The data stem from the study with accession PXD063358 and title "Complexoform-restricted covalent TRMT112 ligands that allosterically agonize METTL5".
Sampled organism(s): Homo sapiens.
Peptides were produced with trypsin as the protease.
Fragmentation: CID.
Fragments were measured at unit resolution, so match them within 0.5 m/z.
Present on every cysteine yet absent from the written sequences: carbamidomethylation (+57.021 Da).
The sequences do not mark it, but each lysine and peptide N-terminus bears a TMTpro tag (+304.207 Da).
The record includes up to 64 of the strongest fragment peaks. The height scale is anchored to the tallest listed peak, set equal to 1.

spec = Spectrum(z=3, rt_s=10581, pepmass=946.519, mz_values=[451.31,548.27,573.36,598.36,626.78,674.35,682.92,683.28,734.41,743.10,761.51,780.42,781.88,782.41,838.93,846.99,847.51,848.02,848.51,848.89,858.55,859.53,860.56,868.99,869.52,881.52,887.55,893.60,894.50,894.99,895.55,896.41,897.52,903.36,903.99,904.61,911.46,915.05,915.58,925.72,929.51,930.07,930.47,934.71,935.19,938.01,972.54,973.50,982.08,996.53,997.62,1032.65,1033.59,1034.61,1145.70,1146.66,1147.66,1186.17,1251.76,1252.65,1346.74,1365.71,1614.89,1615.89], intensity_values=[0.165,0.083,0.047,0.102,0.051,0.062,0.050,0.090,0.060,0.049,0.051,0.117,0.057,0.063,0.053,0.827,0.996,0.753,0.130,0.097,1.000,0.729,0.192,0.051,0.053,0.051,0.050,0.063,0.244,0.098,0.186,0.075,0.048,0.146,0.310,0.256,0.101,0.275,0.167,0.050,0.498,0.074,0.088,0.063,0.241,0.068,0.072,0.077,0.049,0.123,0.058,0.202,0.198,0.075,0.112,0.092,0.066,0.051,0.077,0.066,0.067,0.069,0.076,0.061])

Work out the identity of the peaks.
y1 +K	451.31
y2 +F	598.36
y3 +Y	761.51
y4 +P	858.55
y6 +SS	1032.65
y7 +L	1145.70
y7^2+	573.36
y14^2+	972.54
b4	780.42
b5 +N	894.50
b8 +PM[Oxidation]I	1251.76
b9^2+ +L	683.28
b12^2+ +TNI	846.99
b13^2+ +L	903.99
y13-18^2+	915.05
b6-18	973.50
b9-18	1346.74
b14-18^2+	938.01
b13-18^2+ or b13-17^2+	894.99
y7 isotope	1146.66
b8 isotope	1252.65

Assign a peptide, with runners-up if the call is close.
TM[Oxidation]NLNPM[Oxidation]ILTNILSSPYFK, firm, 99%

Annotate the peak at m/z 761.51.
m/z 761.51, ion y3, the last 3 residues (YFK), charge 1+.

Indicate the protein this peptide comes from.
Pre-mRNA-splicing factor 38B (PRPF38B, Q5VTL8), residues 55 to 73.

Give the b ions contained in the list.
b4, b5, b8, b9, b12 and b13.